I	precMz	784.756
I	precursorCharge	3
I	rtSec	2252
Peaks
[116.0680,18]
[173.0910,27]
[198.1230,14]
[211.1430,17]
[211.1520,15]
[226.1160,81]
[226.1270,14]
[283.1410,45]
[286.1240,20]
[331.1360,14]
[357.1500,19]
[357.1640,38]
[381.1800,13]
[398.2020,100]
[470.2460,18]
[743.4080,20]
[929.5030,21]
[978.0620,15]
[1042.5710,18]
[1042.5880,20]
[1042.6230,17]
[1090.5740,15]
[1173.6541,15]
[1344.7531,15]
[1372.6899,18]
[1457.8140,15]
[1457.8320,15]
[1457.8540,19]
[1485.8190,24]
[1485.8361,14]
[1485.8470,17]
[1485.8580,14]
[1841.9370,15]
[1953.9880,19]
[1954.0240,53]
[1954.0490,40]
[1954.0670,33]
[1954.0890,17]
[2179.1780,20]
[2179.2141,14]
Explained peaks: y1 at 116.07, y2 at 173.09, y3-H2O at 283.14, int. PMG at 286.12, int. PMGA at 357.16, y4-NH3 at 381.18, y4 at 398.20, int. PMGAL at 470.25, b13++ at 743.41, b8 at 929.50, b18++ at 978.06, b9 at 1042.59, b20++ at 1090.57, b10 at 1173.65, b12 at 1372.69, a13 at 1457.81, b13 at 1485.82, b17 at 1841.94
Sequences that fit:
  KMRMATPLLMQALPMGALPQGP (prob. 90%)
Modifications: none | Molecular formula: C103H178N28O26S4 | Share of listed intensity explained: 48% | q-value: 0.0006 | Precursor neutral mass: 2351.246 Da | Residues whose order the peaks leave open: K1-L8, Q11-A12, P14-A17, P19-Q20

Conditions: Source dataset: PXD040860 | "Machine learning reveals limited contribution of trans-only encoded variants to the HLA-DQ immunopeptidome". The biological material was derived from Homo sapiens. Recorded for this sample: run type: fraction series; strain: IHW09023; material: HLA-homozygous B lymphoblastoid cells; medium: RPMI with 15% fetal bovine serum and sodium pyruvate; extract: HLA-DQ-bound peptides (SPVL3 antibody affinity eluate); fraction: RP-HPLC fraction 26. No protease was added before measurement. Measured on TripleTOF 5600.